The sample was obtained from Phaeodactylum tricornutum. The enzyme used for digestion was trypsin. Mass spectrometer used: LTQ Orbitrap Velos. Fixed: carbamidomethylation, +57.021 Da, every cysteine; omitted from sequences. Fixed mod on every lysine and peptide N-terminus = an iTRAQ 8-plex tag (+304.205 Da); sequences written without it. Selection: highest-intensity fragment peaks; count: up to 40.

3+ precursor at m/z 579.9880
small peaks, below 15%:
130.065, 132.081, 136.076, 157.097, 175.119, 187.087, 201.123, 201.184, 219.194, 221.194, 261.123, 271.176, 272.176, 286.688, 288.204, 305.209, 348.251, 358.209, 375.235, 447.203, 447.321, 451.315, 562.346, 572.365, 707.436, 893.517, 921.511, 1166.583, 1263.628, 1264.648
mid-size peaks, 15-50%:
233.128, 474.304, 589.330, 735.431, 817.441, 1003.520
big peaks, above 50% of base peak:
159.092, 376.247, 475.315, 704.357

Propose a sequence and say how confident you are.
AVPYWIDDVSLR (firm)

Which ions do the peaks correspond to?
136.08	Imm-Y
159.09	Imm-W
175.12	y1
201.12	internal-SL
233.13	internal-PY-CO
261.12	internal-PY
271.18	y2-NH3
288.20	y2
348.25	a1
358.21	y3-NH3
375.24	y3
376.25	b1
447.20	internal-PYW
447.32	a2
474.30	y4
475.32	b2
572.37	b3
589.33	y5
704.36	y6
707.44	a4
735.43	b4
817.44	y7
893.52	a5
921.51	b5
1003.52	y8
1166.58	y9
1263.63	y10
1264.65	b8